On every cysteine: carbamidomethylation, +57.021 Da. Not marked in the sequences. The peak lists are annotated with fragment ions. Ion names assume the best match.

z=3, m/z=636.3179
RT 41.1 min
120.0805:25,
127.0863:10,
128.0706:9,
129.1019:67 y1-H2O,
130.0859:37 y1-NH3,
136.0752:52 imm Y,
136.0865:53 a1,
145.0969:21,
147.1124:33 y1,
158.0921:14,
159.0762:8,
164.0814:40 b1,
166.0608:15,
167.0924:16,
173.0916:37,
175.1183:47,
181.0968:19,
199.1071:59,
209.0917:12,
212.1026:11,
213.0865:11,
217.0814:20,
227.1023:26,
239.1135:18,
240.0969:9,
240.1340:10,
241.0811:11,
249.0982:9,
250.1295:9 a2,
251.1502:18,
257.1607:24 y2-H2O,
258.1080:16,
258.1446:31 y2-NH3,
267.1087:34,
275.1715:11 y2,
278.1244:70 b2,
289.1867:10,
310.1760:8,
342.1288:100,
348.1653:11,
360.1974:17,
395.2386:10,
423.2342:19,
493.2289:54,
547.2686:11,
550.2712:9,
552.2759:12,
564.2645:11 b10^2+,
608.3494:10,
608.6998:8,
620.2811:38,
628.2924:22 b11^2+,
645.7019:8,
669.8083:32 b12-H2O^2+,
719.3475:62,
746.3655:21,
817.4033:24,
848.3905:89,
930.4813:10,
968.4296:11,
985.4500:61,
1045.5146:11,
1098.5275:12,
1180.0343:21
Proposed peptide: (+26)-HNPTVTGHQEQTYLQK 40%
Observed mass: 1905.932 Da

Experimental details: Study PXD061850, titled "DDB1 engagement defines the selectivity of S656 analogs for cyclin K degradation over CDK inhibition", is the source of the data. Organism: Homo sapiens. Sample conditions: strain: OCI-AML5; material: cells. Protease for the digest: trypsin. The spectra come from Q Exactive HF, and fragmentation was by HCD.